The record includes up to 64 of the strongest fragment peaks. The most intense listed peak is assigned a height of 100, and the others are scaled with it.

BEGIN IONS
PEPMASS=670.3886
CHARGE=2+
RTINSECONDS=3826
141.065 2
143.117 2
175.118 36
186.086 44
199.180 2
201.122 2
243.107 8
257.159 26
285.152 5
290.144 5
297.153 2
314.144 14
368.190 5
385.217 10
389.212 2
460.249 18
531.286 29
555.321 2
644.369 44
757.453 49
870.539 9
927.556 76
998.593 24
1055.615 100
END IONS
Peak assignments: 175.118 y1 | 186.086 b3 | 257.159 a4 | 285.152 b4 | 290.144 y2 | 389.212 y3 | 460.249 y4 | 531.286 y5 | 644.369 y6 | 757.453 y7 | 870.539 y8 | 927.556 y9 | 998.593 y10 | 1055.615 y11
Sequences that fit:
1) GGAVGAGLLLAAVDR (prob. 99%)
Mods: none
Chemical formula: C58H102N18O18
Theoretical neutral mass: 1338.7619 Da
Precursor error: +0.5 ppm
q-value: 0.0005

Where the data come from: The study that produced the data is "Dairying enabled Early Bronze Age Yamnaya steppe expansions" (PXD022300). Sample details: organism: Homo sapiens; material: dental calculus (ancient). The proteins were cleaved with trypsin. Mass spectrometer: Q Exactive HF.